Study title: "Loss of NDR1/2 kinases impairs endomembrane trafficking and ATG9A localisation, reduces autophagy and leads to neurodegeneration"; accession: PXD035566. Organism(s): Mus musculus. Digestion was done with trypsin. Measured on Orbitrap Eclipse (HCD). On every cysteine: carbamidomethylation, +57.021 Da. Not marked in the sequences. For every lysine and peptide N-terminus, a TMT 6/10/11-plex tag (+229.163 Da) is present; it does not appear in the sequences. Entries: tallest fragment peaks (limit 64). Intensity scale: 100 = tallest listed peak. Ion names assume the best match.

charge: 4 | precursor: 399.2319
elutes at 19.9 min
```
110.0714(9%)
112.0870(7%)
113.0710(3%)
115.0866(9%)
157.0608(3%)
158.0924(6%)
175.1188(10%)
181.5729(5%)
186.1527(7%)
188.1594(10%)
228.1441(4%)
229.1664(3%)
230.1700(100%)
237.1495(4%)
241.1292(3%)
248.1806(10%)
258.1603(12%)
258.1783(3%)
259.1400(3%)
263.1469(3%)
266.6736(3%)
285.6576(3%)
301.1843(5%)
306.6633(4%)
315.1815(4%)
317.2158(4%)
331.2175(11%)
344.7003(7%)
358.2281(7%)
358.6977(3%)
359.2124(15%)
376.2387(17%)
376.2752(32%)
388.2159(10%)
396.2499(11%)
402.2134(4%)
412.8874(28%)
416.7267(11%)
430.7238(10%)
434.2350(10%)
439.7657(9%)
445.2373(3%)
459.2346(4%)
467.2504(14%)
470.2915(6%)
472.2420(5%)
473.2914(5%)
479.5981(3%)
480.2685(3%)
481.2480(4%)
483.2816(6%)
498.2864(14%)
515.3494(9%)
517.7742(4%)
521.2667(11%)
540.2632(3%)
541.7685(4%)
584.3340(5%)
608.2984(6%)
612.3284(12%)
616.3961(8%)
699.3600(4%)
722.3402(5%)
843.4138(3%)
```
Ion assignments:
376.2752 y1
317.2158 y3²⁺
396.2499 y5²⁺
439.7657 y6²⁺
483.2816 y7²⁺
359.2124 b1
258.1603 b2²⁺
315.1815 b3²⁺
358.6977 b4²⁺
402.2134 b5²⁺
430.7238 b6²⁺
481.2480 b7²⁺
515.3494 y2-NH3
258.1783 y2-NH3²⁺
616.3961 y3-NH3
498.2864 b2-NH3
612.3284 b3-NH3
699.3600 b4-NH3
843.4138 b6-NH3
472.2420 b7-H2O²⁺
331.2175 a1
112.0870 immonium R-NH3
230.1700 tag ion
ID: ERNSSGTTRK - high
Chemical formula: C59[13C]8H118N20[15N]2O22
Cleavages seen: 8 of 9
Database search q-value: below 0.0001
From protein: Protein DEK (Dek, Q7TNV0)